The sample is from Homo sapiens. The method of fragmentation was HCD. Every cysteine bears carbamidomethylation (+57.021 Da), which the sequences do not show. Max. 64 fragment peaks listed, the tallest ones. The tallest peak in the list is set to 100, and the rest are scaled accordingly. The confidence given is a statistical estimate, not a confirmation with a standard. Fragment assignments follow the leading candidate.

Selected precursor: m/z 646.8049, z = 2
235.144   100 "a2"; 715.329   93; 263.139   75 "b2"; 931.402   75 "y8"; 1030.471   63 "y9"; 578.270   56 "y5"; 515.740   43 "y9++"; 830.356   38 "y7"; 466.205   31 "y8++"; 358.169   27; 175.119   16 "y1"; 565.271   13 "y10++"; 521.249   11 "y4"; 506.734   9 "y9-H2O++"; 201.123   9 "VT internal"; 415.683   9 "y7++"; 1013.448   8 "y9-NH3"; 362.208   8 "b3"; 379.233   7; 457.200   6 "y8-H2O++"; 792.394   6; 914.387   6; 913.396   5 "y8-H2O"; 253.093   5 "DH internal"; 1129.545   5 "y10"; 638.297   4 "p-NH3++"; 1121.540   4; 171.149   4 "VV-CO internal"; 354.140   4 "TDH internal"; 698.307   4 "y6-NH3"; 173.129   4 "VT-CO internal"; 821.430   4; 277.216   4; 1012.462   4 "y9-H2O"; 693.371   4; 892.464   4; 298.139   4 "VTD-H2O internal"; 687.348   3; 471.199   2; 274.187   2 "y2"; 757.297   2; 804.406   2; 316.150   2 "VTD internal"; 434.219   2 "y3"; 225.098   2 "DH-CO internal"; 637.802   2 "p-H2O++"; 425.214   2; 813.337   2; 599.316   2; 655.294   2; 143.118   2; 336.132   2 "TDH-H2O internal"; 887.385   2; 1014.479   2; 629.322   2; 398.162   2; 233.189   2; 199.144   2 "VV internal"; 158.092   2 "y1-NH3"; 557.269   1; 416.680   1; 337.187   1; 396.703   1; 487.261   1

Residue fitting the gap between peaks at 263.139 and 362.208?
A gap of 99.069 fits valine (V), residue mass 99.068.

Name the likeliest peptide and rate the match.
YVVTDHGSCVR
Conf.: 0.99

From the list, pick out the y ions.
y1, y2, y3, y4, y5, y7, y8, y9 and y10.

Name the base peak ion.
The m/z 235.144 peak is a2, meaning the first 2 residues (YV), charge 1+, minus CO.

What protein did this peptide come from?
Epidermal growth factor receptor (EGFR, P00533), residues 299 to 309.